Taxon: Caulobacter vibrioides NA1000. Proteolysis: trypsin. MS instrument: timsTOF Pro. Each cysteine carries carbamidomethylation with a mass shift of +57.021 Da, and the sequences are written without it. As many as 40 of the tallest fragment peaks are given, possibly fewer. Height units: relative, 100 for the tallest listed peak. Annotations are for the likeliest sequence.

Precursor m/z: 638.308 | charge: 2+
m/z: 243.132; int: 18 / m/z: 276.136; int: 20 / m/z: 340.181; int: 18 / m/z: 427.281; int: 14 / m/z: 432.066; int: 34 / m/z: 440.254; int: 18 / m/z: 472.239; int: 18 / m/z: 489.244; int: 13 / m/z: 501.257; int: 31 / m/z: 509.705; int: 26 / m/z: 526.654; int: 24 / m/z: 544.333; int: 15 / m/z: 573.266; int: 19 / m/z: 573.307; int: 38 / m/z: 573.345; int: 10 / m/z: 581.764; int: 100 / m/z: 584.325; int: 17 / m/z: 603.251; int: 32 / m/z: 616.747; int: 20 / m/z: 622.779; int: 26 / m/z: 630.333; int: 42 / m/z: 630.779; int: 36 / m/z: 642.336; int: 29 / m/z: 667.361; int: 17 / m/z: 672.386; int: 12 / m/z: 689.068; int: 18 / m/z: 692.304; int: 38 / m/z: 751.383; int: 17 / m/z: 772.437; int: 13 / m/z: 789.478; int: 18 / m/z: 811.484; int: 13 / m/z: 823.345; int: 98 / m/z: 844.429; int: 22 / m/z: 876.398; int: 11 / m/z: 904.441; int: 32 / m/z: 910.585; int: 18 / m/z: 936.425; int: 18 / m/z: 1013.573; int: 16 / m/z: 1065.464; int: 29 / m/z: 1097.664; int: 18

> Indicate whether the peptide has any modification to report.
None to report.

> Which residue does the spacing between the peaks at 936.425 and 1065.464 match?
Peak-to-peak difference 129.039; matches glutamate (E), residue mass 129.043.

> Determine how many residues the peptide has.
Number of residues: 11.

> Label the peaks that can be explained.
- y6, 692.304
- y7 +M, 823.345
- y8 +L, 936.425
- y9 +E, 1065.464
- y10 2+ +P, 581.764
- b3 +LPE, 340.181
- y5-H2O, 603.251

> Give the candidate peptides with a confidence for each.
LPELMAEAMDR (very high)

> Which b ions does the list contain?
b3.